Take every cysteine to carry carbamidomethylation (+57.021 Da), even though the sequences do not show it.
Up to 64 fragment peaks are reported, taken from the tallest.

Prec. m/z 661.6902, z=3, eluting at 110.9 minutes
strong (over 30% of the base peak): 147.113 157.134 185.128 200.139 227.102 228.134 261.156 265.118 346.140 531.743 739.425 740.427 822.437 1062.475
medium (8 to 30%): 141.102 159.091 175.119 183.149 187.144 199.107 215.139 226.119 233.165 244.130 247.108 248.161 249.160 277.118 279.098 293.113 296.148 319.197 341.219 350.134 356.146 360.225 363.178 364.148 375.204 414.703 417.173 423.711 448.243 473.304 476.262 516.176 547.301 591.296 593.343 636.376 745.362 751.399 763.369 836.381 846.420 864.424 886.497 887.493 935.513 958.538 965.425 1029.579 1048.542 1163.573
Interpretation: ALPAGHLDATTLADYLVNK
Probability: 99%
PTMs: none; Bonds covered: 10 of 18; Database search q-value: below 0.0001; Neutral mass: 1982.049 Da
Interpreted peaks: 147.113 y1 | 157.134 a2 | 185.128 b2 | 226.119 PAG internal | 244.130 y2-NH3 | 261.156 y2 | 350.134 ADY internal | 360.225 y3 | 363.178 PAGH internal | 473.304 y4 | 476.262 PAGHL internal | 547.301 b6 | 636.376 y5 | 751.399 y6 | 822.437 y7 | 935.513 y8 | 1048.542 b11

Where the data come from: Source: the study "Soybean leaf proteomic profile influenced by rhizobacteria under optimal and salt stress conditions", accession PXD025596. This one is from Glycine max. Enzyme used for proteolysis: trypsin. The measurements were made on Q Exactive HF.